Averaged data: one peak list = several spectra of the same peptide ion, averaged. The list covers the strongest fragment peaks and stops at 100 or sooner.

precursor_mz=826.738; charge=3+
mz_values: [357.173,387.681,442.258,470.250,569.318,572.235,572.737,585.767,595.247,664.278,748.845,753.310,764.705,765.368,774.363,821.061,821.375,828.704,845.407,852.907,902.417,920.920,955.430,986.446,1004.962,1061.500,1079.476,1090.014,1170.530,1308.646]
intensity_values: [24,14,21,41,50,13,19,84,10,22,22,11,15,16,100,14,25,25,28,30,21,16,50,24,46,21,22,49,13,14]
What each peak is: 774.36 is y7, 387.68 is y7²⁺, 902.42 is y8, 1170.53 is y11, 585.77 is y11²⁺, 748.85 is y14²⁺, 955.43 is y17²⁺, 1004.96 is y18²⁺, 1061.50 is y19²⁺, 1090.01 is y20²⁺, 764.71 is y21³⁺, 357.17 is b4, 470.25 is b5, 569.32 is b6, 1308.65 is b12, 852.91 is b16²⁺, 442.26 is a5, 821.06 is parent-NH3³⁺
Leading candidate: GEIGLVFEHPTQPGNQPGGWMAR
Posterior probability: 90%
Other contenders: -
PTMs: none
Explained intensity: 73%
Backbone bonds with an ion: 9 of 22
Stretches of unproven order: G1-E2, F7-H9, P10-Q12, P13-N15, P17-R23

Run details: Organism of origin: Zea mays. Fragmented using CID.